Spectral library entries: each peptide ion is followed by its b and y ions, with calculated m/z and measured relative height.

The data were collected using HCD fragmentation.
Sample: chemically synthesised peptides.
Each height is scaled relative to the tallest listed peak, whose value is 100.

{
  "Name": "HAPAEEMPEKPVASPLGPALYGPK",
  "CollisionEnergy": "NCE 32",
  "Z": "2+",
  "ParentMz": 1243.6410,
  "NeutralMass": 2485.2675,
  "peak_mz": [147.113, 209.103, 244.166, 301.187, 377.193, 464.250, 506.236, 577.334, 635.278, 648.372, 745.424, 747.938, 766.319, 802.446, 842.922, 860.985, 863.372, 871.433, 915.530, 919.959, 926.505, 955.477, 991.027, 992.414, 1012.019, 1012.583, 1055.548, 1091.067, 1093.551, 1099.615, 1120.509, 1122.062, 1139.593, 1170.652, 1175.112, 1269.720, 1316.630, 1366.773, 1387.667, 1474.699, 1494.868, 1623.911, 1684.836, 1720.963, 1741.858, 1852.004, 1909.948, 1981.046],
  "rel": [2, 70, 16, 41, 9, 42, 15, 18, 36, 2, 25, 3, 74, 34, 2, 10, 1, 2, 4, 1, 6, 6, 2, 12, 4, 46, 2, 1, 5, 22, 26, 5, 100, 14, 18, 4, 4, 73, 6, 8, 11, 2, 5, 42, 4, 8, 2, 3],
  "ann": ["y1", "b2", "y2", "y3", "b4", "y4", "b5", "y5", "b6", "y6", "y7", "y15^2", "b7", "y8", "b16^2", "y17^2", "b8", "b17^2", "y9", "b18^2", "y18^2", "b19^2", "y19^2", "b9", "b20^2", "y10", "y20^2", "y21^2", "b21^2", "y11", "b10", "b22^2", "y22^2", "y12", "y23^2", "y13", "b12", "y14", "b13", "b14", "y15", "y16", "b16", "y17", "b17", "y18", "b19", "y19"]
}

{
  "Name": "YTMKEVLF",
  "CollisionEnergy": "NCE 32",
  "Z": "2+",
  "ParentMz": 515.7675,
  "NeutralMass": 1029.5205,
  "peak_mz": [166.086, 265.118, 279.170, 524.254, 635.376, 653.296, 752.365, 766.417, 865.449, 867.464],
  "rel": [100, 23, 17, 9, 7, 38, 73, 27, 24, 11],
  "ann": ["y1", "b2", "y2", "b4", "y5", "b5", "b6", "y6", "b7", "y7"]
}

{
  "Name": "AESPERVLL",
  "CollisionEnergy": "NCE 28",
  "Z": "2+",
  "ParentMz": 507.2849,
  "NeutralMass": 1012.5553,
  "peak_mz": [132.102, 201.087, 245.186, 288.119, 335.661, 363.729, 385.196, 407.245, 441.738, 500.355, 629.398, 670.315, 726.451, 769.384, 813.483, 882.468, 942.525],
  "rel": [16, 68, 9, 19, 2, 50, 6, 30, 4, 5, 10, 5, 79, 17, 100, 12, 2],
  "ann": ["y1", "b2", "y2", "b3", "b6^2", "y6^2", "b7^2", "y7^2", "b8^2", "y4", "y5", "b6", "y6", "b7", "y7", "b8", "y8"]
}

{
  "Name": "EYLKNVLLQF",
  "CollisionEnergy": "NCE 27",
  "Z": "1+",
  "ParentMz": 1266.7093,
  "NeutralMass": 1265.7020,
  "peak_mz": [293.113, 294.145, 406.197, 407.229, 534.292, 648.335, 733.424, 747.404, 860.488, 861.519, 973.572, 974.603, 1101.630],
  "rel": [17, 6, 15, 3, 11, 41, 5, 92, 75, 21, 100, 11, 66],
  "ann": ["b2", "y2", "b3", "y3", "b4", "b5", "y6", "b6", "b7", "y7", "b8", "y8", "b9"]
}

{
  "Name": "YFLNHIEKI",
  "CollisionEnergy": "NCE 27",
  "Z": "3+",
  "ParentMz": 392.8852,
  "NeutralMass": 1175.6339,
  "peak_mz": [132.102, 260.197, 311.139, 320.195, 377.216, 389.239, 433.758, 502.324, 507.293, 639.382, 675.325, 753.425, 866.509],
  "rel": [40, 45, 20, 31, 69, 28, 100, 28, 99, 43, 4, 93, 10],
  "ann": ["y1", "y2", "b2", "y5^2", "y6^2", "y3", "y7^2", "y4", "y8^2", "y5", "b5", "y6", "y7"]
}